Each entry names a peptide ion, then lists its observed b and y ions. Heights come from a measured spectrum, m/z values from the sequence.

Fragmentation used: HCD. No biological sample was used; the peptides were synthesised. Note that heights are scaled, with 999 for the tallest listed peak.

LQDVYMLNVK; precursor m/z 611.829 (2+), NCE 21
147.113 30 y1
242.150 619 b2
246.181 30 y2
357.177 200 b3
360.224 60 y3
456.245 170 b4
473.308 60 y4
555.287 140 y9(2+)
604.349 130 y5
619.309 40 b5
750.349 30 b6
767.412 420 y6
863.433 20 b7
866.480 150 y7
981.507 999 y8
1076.544 20 b9
1109.566 40 y9

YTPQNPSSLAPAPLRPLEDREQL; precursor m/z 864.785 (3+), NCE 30
132.102 38 y1
265.118 63 b2
545.304 76 y4
604.273 38 b5
660.331 51 y5
683.378 25 y11(2+)
767.423 291 y13(2+)
802.941 177 y14(2+)
859.483 101 y15(2+)
875.389 13 b8
902.999 101 y16(2+)
946.515 101 y17(2+)
995.042 999 y18(2+)
999.511 25 y8
1052.063 480 y19(2+)
1116.093 51 y20(2+)
1164.619 215 y21(2+)

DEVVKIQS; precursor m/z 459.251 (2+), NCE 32
106.050 228 y1
234.108 101 y2
245.077 999 b2
344.145 164 b3
347.193 101 y3
443.214 63 b4
475.287 354 y4
574.356 531 y5
673.424 278 y6
684.393 51 b6

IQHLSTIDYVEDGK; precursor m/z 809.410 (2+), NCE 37
147.113 150 y1
204.134 709 y2
242.150 110 b2
319.161 430 y3
379.209 999 b3
448.204 420 y4
492.293 100 b4
547.272 320 y5
579.325 50 b5
680.373 40 b6
688.838 80 y12(2+)
710.336 270 y6
825.362 190 y7
908.484 130 b8
938.447 70 y8
1039.494 100 y9
1071.547 60 b9
1126.526 390 y10
1239.610 150 y11
1376.669 60 y12

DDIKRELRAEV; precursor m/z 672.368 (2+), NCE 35
118.086 30 y1
231.061 60 b2
436.751 30 y7(2+)
474.267 30 y4
500.799 60 y8(2+)
513.788 120 b8(2+)
557.341 999 y9(2+)
587.351 170 y5
613.828 160 b10(2+)
614.854 509 y10(2+)
628.341 40 b5
716.394 130 y6
757.384 70 b6
870.468 20 b7

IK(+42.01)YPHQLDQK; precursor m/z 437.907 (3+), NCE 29
147.113 310 y1
252.145 10 y4(2+)
275.171 629 y2
284.197 689 b2
341.190 90 b5(2+)
384.704 789 y6(2+)
390.198 160 y3
405.219 190 b6(2+)
433.230 739 y7(2+)
447.260 130 b3
461.761 30 b7(2+)
503.282 240 y4
514.762 400 y8(2+)
519.274 150 b8(2+)
544.313 20 b4
583.304 10 b9(2+)
599.814 809 y9(2+)
631.341 310 y5
681.372 120 b5
768.400 240 y6
809.430 90 b6
865.453 999 y7
1028.516 50 y8
1037.542 20 b8

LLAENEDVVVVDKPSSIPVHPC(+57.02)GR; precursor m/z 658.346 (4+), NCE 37
175.119 40 y1
227.175 480 b2
232.140 30 y2
245.116 10 y4(2+)
298.213 160 b3
313.645 170 y5(2+)
392.171 40 y3
411.706 220 y7(2+)
427.255 20 b4
445.571 10 y12(3+)
489.224 799 y4
516.937 10 y14(3+)
549.959 20 y15(3+)
555.280 20 y10(2+)
582.982 30 y16(3+)
603.806 190 y11(2+)
626.283 260 y5
667.854 180 y12(2+)
725.351 140 y6
774.901 100 y14(2+)
785.368 20 b7
822.404 999 y7
824.435 220 y15(2+)
873.970 100 y16(2+)
884.436 20 b8
923.504 40 y17(2+)
935.488 50 y8
981.017 40 y18(2+)
1022.520 60 y9
1045.539 20 y19(2+)
1102.560 10 y20(2+)
1109.552 60 y10
1206.605 519 y11
1334.700 40 y12
1449.727 50 y13
1548.795 30 y14
1647.864 20 y15

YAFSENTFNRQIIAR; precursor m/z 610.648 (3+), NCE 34
175.119 170 y1
235.108 370 b2
246.156 50 y2
359.240 50 y3
378.746 10 y6(2+)
382.176 20 b3
435.767 20 y7(2+)
472.324 30 y4
509.301 40 y8(2+)
559.825 60 y9(2+)
600.383 40 y5
616.847 250 y10(2+)
681.368 190 y11(2+)
724.884 659 y12(2+)
798.418 999 y13(2+)
833.937 410 y14(2+)

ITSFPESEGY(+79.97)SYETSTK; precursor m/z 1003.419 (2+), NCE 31
147.113 20 y1
215.139 170 b2
248.160 30 y2
302.171 40 b3
335.193 90 y3
436.240 160 y4
565.283 110 y5
728.346 30 y6
779.303 999 y13(2+)
815.378 110 y7
852.837 240 y14(2+)
1058.408 30 y8
1115.429 320 y9
1244.472 80 y10
1331.504 290 y11
1460.547 30 y12
1557.599 529 y13

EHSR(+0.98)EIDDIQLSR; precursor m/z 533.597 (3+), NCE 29
175.119 90 y1
252.150 30 y4(2+)
262.151 250 y2
267.109 40 b2
308.692 40 y5(2+)
375.235 470 y3
434.693 30 b7(2+)
492.207 40 b8(2+)
503.294 999 y4
511.226 20 b4
616.378 170 y5
640.269 250 b5
731.405 210 y6
753.353 70 b6
846.432 350 y7
983.406 300 b8
1096.491 20 b9

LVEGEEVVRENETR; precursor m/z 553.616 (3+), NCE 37
175.119 70 y1
213.160 110 b2
276.167 290 y2
402.702 20 y6(2+)
452.236 30 y7(2+)
501.770 70 y8(2+)
519.252 40 y4
566.291 100 y9(2+)
630.813 30 y10(2+)
648.295 40 y5
659.323 380 y11(2+)
723.845 999 y12(2+)
773.379 240 y13(2+)

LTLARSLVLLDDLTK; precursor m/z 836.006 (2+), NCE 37
147.113 270 y1
215.139 100 b2
248.160 440 y2
361.245 130 y3
427.777 30 b8(2+)
476.271 130 y4
484.319 50 b9(2+)
540.861 20 b10(2+)
555.361 50 b5
591.298 80 y5
642.393 30 b6
704.383 50 y6
755.477 110 b7
762.953 20 b14(2+)
817.467 50 y7
854.546 410 b8
916.535 20 y8
967.630 370 b9
1080.714 100 b10
1116.651 20 y10
1195.741 310 b11
1310.768 999 b12
1423.852 80 b13
1524.900 40 b14

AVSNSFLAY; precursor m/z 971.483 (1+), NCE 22
171.113 10 b2
253.118 20 y2
366.202 30 y3
372.188 50 b4
459.220 200 b5
513.271 100 y4
600.303 60 y5
606.288 569 b6
714.346 50 y6
719.372 899 b7
790.409 999 b8
801.378 140 y7

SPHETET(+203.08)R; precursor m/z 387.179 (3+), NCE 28
175.119 509 y1
185.092 999 b2
322.151 589 b3
451.194 210 b4
681.284 110 b6